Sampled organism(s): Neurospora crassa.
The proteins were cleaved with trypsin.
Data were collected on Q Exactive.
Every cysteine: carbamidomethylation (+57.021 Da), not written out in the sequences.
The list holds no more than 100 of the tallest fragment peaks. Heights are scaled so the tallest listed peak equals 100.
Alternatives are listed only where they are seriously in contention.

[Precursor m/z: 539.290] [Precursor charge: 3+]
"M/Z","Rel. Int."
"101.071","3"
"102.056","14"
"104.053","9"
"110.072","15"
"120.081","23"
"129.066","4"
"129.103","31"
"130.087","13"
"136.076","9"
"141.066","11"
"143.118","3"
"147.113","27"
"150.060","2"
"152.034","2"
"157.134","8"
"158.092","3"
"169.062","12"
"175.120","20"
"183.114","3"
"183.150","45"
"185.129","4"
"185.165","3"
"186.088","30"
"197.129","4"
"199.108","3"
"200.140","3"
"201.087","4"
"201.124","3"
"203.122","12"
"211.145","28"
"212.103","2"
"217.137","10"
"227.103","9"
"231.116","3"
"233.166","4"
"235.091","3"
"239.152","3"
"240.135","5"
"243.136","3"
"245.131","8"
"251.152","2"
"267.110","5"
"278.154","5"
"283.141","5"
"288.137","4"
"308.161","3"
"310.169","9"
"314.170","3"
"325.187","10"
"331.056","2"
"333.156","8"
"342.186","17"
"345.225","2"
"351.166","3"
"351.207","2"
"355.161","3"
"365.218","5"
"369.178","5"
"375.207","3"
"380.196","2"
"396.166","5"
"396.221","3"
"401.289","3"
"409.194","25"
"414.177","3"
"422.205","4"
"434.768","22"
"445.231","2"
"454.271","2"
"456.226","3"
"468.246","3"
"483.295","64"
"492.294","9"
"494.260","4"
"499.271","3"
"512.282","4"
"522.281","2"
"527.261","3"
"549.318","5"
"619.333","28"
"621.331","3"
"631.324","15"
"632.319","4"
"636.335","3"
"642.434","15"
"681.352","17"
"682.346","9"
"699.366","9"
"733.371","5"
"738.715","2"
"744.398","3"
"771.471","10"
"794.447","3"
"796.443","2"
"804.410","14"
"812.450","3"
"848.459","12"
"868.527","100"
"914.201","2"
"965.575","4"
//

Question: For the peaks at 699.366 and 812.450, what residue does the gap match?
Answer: They sit 113.084 apart, and that matches leucine or isoleucine (L/I) (residue mass 113.084).

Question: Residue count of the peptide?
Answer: 14 residues in total.

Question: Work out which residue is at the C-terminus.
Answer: Lysine, written K.

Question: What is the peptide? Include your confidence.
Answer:
1. QKELEAIANPIMMK | 99%

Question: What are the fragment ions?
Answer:
- 101.071: a1
- 102.056: imm. E
- 104.053: imm. M
- 120.081: b2-H2O++
- 129.103: y1-H2O
- 130.087: y1-NH3
- 147.113: y1
- 239.152: b2-H2O
- 240.135: b2-NH3
- 278.154: y2
- 283.141: int(ANP)
- 310.169: y5++
- 314.170: int(LEA)
- 325.187: int(NPI)
- 342.186: int(PIM)
- 369.178: b3-NH3
- 396.221: int(IANP)
- 409.194: y3
- 456.226: int(NPIM)
- 499.271: b9++
- 522.281: y4
- 619.333: y5
- 681.352: b6-H2O
- 682.346: b6-NH3
- 699.366: b6
- 733.371: y6
- 744.398: y13++
- 794.447: b7-H2O
- 804.410: y7
- 812.450: b7

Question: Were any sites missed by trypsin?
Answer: The peptide has 1, after K2.

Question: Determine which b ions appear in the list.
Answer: b6, b7 and b9.

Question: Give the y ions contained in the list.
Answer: y1, y2, y3, y4, y5, y6, y7 and y13.

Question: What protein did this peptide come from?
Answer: Heat shock 70 kDa protein (hsps-1, Q01233), residues 595 to 608.